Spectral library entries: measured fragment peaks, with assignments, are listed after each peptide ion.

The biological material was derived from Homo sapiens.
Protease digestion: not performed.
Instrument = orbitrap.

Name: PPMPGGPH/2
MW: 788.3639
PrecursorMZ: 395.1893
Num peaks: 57
110.071 13 Imm-H
113.035 1
120.081 1
126.055 4
127.087 1 internal-PG-CO
129.102 3
132.102 1
133.086 2
136.076 1
153.102 16
155.082 1 internal-PG
156.077 16 y1+
157.061 3
167.118 3 a2+
175.119 1
195.113 4 b2+
201.106 23 internal-PM-CO
203.080 1
212.103 6 internal-PGG
227.030 2
229.101 8 internal-PM
235.119 8 y2-H2O+
253.130 16 y2+
254.161 2
292.141 2 y3-H2O+
308.143 1 b3-H2O+
309.157 5 internal-PGGP
319.871 1
326.153 4 b3+
327.166 4
346.663 1 y7++
367.172 14 y4+
377.156 2
377.178 2
387.207 1
402.225 1
406.209 2
418.219 2
440.196 2 internal-PMPGG
446.215 7
458.206 1
459.220 1
461.251 8
464.225 100 y5+
480.228 1 b5+
509.254 2 a6+
537.249 11 b6+
553.272 2
558.302 1
570.300 1
577.255 3
595.265 10 y6+
619.294 15
630.318 1
692.318 11 y7+
727.389 3
812.642 1
Posterior probability: 99%

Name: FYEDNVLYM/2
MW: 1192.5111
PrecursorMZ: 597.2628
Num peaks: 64
110.071 12
119.049 4
120.081 33 Imm-F
129.102 24
132.102 3
133.032 4
136.076 100 Imm-Y
150.058 13 y1+
155.082 2
159.092 13
165.055 3
166.086 8
183.149 7
184.073 3
188.071 28
201.196 14
203.081 3
205.097 15
211.144 5
223.108 7
228.134 3
230.077 2
235.144 6
237.123 2
240.135 2
249.160 4
259.123 4
265.119 3
265.164 3
283.144 9 a2+
299.139 6
306.145 6
311.139 3 b2+
313.122 9 y2+
324.146 3
329.146 4 internal-DNV
359.120 3 internal-EDN
394.310 3
412.321 5
430.295 4
430.332 5
437.230 2
490.278 6
561.346 5
589.345 19
621.253 2
669.252 2 b5+
674.435 5
702.429 15
705.359 4
753.367 4
788.476 6
799.448 5
816.473 19
842.420 6
859.515 21
866.449 3
887.403 6
887.512 8
943.465 3
943.533 4
960.562 16
1000.486 3
1179.345 3
Posterior probability: 98%